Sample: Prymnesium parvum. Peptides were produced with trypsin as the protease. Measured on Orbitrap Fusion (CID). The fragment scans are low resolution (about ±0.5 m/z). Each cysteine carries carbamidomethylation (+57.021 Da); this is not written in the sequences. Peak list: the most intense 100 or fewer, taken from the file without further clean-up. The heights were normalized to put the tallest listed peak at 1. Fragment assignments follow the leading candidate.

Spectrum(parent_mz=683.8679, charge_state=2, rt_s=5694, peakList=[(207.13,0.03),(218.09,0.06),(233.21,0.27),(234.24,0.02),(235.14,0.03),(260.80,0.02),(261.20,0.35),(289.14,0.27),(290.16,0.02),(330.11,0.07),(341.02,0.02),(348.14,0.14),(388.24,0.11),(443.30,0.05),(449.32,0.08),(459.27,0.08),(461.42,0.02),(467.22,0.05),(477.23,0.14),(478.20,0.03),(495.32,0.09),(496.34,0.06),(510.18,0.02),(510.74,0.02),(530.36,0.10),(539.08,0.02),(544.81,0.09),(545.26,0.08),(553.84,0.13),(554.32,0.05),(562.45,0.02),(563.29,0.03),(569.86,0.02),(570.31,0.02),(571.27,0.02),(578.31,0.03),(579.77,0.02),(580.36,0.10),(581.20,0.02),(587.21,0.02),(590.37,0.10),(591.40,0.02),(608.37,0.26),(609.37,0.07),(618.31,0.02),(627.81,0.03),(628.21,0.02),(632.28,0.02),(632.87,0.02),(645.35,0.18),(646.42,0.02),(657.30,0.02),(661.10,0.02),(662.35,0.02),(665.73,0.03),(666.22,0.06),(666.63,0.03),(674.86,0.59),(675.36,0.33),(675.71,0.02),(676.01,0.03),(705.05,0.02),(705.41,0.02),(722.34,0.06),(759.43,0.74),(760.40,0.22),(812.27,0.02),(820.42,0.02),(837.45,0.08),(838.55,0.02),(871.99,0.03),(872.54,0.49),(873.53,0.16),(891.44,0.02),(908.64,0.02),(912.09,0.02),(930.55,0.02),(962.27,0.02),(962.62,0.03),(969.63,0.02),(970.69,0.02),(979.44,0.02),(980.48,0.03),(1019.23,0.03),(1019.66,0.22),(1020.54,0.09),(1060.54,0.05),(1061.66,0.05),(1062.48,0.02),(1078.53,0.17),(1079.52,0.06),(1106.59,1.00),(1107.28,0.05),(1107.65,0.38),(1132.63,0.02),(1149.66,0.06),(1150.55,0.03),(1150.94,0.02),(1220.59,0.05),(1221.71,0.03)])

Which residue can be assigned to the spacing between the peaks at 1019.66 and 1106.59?
The gap equals 86.93 and corresponds to serine (S), which has a residue mass of 87.03.

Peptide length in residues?
A total of 13 residues.

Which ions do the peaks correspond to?
218.09 = y2, 289.14 = y3, 388.24 = y4, 459.27 = y5, 530.36 = y6, 645.35 = y7, 759.43 = y8, 872.54 = y9, 1019.66 = y10, 1106.59 = y11, 553.84 = y11^2, 261.20 = b2, 348.14 = b3, 495.32 = b4, 608.37 = b5, 722.34 = b6, 837.45 = b7, 979.44 = b9, 1078.53 = b10, 1149.66 = b11, 1220.59 = b12, 544.81 = y11-H2O^2, 330.11 = b3-H2O, 477.23 = b4-H2O, 590.37 = b5-H2O, 705.41 = b6-NH3, 1060.54 = b10-H2O, 1132.63 = b11-NH3, 233.21 = a2, 467.22 = a4, 580.36 = a5, 674.86 = p-H2O^2, 478.20 = b4-H2O isotope, 591.40 = b5-H2O isotope, 609.37 = b5 isotope, 646.42 = y7 isotope, 760.40 = y8 isotope, 838.55 = b7 isotope, 873.53 = y9 isotope, 1020.54 = y10 isotope, 1079.52 = b10 isotope, 1150.55 = b11 isotope, 1221.71 = b12 isotope

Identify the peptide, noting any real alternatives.
1) LFSFINDAAVAAK [0.99]

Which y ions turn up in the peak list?
y2, y3, y4, y5, y6, y7, y8, y9, y10 and y11.

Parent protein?
Glycoside hydrolase family 2 catalytic domain-containing protein (AB1Y20_004957, A0AB34J2T1), residues 225 to 237.

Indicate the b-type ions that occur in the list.
b2, b3, b4, b5, b6, b7, b9, b10, b11 and b12.